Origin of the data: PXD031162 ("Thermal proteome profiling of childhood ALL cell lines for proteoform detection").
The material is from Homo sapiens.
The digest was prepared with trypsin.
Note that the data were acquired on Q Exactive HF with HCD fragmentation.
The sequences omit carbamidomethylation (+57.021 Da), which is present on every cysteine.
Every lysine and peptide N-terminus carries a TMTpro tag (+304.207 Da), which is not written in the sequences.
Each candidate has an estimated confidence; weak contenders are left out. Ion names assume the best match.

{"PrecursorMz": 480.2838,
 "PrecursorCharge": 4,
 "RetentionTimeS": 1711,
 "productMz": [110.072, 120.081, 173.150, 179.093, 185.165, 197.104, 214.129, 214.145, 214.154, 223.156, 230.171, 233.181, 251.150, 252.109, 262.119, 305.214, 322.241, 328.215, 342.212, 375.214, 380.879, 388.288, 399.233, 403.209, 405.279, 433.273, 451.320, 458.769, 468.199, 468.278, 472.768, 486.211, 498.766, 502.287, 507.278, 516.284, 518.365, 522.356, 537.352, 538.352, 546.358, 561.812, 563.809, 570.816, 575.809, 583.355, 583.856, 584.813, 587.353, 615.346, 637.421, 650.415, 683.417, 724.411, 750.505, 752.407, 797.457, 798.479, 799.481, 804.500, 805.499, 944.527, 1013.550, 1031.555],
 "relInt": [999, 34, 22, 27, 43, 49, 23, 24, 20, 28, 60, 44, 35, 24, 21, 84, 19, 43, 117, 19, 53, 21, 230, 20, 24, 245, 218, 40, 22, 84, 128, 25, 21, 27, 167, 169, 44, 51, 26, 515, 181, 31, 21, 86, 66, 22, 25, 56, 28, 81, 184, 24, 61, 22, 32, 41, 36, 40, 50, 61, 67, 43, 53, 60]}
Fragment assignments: 451.320 = y1 +K | 538.352 = y2 +S | 637.421 = y3 +V | 750.505 = y4 +L | 433.273 = b1 +Q | 546.358 = b2 +I | 683.417 = b3 +H | 342.212 = b3^2 | 797.457 = b4 +N | 399.233 = b4^2 | 944.527 = b5 +F | 472.768 = b5^2 | 1031.555 = b6 +S | 516.284 = b6^2 | 584.813 = b7^2 +H | 1013.550 = b6-H2O | 507.278 = b6-H2O^2 | 575.809 = b7-H2O^2 | 405.279 = a1 | 518.365 = a2 | 223.156 = int IH-CO | 251.150 = int IH | 252.109 = int HN | 262.119 = int NF | 486.211 = int HNFS | 110.072 = immonium H | 120.081 = immonium F | 305.214 = cleaved tag
Likeliest peptide: QIHNFSHLVSK
ID confidence: 0.99
PTMs: only the fixed ones; Precursor mass error: -1.1 ppm; Intensity explained: 74%; Backbone bonds with an ion: 10 of 10; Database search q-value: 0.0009; Organism: Homo sapiens; Order not fixed by the main ion series: none